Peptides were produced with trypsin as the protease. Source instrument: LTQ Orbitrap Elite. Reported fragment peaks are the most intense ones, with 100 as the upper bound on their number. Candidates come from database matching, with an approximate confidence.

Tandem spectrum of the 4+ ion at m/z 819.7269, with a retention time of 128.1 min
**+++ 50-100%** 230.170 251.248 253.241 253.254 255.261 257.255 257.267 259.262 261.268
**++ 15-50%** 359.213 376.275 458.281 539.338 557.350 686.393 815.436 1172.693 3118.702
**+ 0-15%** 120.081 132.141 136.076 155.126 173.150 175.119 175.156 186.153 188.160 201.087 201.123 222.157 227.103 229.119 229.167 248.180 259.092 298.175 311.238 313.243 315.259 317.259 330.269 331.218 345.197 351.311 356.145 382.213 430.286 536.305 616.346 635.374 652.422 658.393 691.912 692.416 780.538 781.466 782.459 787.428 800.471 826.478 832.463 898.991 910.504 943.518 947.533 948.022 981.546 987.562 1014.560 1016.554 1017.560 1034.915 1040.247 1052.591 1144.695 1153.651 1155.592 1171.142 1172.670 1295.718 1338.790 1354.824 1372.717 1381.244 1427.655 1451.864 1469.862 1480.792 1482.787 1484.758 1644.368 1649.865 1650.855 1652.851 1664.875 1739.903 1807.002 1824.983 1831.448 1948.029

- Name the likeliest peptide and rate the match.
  {"(tmt)-EVVEEK(tmt)PLSPEELK(tmt)AEELYK(tmt)": "high, 99%"}

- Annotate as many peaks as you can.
  376.275: y1 | 539.338: y2 | 652.422: y3 | 781.466: y4 | 910.504: y5 | 981.546: y6 | 1338.790: y7 | 1807.002: y11 | 947.533: y12 2+ | 1052.591: y14 2+ | 359.213: b1 | 458.281: b2 | 557.350: b3 | 686.393: b4 | 815.436: b5 | 1172.693: b6 | 635.374: b7 2+ | 691.912: b8 2+ | 1469.862: b9 | 1824.983: b12 | 782.459: y9-NH3 2+ | 331.218: a1 | 430.286: a2 | 658.393: a4 | 1144.695: a6 | 298.175: int(PLS) | 356.145: int(PEE) | 616.346: int(EEK(tmt)) | 136.076: imm(Y) | 230.170: cleaved tag